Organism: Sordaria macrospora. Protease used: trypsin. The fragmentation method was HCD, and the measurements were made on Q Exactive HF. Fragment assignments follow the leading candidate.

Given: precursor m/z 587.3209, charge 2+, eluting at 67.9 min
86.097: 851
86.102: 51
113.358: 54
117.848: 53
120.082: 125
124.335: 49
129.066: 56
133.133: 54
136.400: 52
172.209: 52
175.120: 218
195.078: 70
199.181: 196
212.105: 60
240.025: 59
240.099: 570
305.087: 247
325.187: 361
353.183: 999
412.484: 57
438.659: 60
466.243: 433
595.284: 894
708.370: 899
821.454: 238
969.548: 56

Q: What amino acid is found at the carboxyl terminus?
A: Arginine, written R.

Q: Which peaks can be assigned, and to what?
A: 86.097 -> Imm-L/I | 120.082 -> Imm-F | 175.120 -> y1 | 212.105 -> a2 | 240.099 -> b2 | 325.187 -> a3 | 353.183 -> b3 | 466.243 -> y4 | 595.284 -> y5 | 708.370 -> y6 | 821.454 -> y7

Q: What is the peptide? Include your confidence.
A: [Gln->pyro-Glu]-QQLLIESGFR
Probability: 99%

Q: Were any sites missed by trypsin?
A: Zero missed sites.

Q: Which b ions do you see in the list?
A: b2 and b3.

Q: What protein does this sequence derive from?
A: Ribosome quality control complex subunit 2 (SMACR_01600, A0A8S8ZWV0), residues 48 to 57.